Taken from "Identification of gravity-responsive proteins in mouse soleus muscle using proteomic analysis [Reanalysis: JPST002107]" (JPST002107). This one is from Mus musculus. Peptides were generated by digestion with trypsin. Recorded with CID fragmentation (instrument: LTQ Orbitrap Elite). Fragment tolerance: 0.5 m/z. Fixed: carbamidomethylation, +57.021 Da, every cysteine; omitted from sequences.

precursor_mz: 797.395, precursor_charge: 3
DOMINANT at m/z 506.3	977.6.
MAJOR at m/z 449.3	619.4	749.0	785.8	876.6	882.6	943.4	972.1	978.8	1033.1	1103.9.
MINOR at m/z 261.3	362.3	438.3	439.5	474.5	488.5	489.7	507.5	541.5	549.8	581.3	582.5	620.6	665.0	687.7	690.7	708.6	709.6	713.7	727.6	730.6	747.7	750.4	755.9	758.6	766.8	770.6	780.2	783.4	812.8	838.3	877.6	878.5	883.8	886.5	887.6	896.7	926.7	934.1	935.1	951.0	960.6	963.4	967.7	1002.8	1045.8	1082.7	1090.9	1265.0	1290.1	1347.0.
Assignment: not identified
Observed mass: 2389.163 Da